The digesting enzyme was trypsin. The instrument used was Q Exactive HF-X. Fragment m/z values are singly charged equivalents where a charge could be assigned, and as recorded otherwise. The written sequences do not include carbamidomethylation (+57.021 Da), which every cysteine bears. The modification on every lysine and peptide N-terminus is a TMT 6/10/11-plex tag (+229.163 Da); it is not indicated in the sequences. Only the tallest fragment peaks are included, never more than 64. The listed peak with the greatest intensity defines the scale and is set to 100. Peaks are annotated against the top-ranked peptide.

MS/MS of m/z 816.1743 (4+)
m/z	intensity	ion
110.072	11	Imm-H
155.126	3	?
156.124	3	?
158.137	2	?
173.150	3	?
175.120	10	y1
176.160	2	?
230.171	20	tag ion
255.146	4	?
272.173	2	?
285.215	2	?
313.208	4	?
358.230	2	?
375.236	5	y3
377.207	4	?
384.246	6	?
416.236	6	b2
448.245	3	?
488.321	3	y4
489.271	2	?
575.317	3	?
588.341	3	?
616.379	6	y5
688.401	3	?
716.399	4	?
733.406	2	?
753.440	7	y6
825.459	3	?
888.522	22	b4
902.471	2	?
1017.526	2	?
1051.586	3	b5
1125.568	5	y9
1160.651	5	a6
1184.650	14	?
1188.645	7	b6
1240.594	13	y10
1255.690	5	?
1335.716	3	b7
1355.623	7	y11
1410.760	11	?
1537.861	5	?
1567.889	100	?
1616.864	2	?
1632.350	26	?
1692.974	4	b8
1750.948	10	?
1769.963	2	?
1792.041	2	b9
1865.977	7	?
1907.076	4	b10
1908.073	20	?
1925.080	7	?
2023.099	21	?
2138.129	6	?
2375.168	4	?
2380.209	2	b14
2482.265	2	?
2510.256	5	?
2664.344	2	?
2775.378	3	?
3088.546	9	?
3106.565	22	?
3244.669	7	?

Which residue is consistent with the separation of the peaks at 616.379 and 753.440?
The two peaks differ by 137.061; this matches histidine (H), residue mass 137.059.

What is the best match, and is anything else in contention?
ADKDYHFKVDN[Deamidated]DENEHQLSLR
Conf.: 0.95

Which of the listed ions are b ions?
b2, b4, b5, b6, b7, b8, b9, b10 and b14.

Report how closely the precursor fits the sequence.
With a calculated m/z of 816.1740, the error comes to +0.3 ppm.

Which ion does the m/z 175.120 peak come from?
For m/z 175.120, the assignment is y1: the last residue (R), charge 1+.

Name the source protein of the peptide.
Nucleophosmin (NPM1, P06748), residues 25 to 45.